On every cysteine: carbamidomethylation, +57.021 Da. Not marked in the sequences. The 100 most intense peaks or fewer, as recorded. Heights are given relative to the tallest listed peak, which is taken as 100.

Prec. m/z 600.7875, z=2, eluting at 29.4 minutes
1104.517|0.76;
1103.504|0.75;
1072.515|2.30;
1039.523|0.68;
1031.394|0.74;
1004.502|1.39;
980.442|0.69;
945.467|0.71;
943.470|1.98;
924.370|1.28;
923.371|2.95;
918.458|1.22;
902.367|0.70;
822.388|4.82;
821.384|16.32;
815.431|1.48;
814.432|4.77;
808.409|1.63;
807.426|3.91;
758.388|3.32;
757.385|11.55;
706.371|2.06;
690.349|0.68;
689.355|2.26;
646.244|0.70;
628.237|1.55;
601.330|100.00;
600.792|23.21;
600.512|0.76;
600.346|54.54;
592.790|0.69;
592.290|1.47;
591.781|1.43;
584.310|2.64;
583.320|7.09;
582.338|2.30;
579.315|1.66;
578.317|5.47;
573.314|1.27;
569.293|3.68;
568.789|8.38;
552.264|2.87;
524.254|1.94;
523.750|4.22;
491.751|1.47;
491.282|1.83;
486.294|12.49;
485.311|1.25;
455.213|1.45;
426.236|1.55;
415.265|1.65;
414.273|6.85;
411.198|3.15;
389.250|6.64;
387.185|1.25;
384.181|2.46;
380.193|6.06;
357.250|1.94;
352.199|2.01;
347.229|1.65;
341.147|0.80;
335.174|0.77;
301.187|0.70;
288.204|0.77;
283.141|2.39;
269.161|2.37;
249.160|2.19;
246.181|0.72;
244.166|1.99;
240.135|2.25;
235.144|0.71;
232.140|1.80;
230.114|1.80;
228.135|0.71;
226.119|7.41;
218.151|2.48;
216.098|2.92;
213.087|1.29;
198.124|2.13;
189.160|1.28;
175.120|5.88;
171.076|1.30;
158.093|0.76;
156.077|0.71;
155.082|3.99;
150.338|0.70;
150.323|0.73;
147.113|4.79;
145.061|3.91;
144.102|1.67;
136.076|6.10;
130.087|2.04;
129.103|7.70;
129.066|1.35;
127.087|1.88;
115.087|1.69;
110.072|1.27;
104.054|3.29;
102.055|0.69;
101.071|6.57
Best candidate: PGPQPM(+15.99)AETTR - 0.99
PTMs: oxidation on M6
Elemental formula: C49H81N15O18S
Calculated monoisotopic mass: 1199.5605 Da
Precursor mass error: -0.0 ppm
Bonds covered: 4 of 10
Peak annotations: immonium Q = 101.07; immonium E = 102.06; immonium M = 104.05; a2 = 127.09; b2 = 155.08; y1-NH3 = 158.09; y1 = 175.12; internal-GPQ = 283.14; a4 = 352.20; b4 = 380.19; y7 2+ = 411.20; y9-CH4SO 2+ = 491.75; y9 2+ = 523.75; y9 2+ isotope = 524.25; y10 2+ = 552.26; precursor-CH4SO 2+ = 568.79; precursor-CH4SO 2+ isotope = 569.29; precursor-H2O 2+ = 591.78; precursor 2+ = 600.79; y7-CH4SO = 757.39; y7-CH4SO isotope = 758.39; y7 = 821.38; y7 isotope = 822.39; y10-CH4SO = 1039.52; y10 = 1103.50

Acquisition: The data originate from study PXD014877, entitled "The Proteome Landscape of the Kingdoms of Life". Recorded for this sample: organism: Gallus gallus; fraction: high-pH fraction 7. Proteins were subjected to digestion with trypsin. Instrument: Q Exactive (fragmentation by HCD).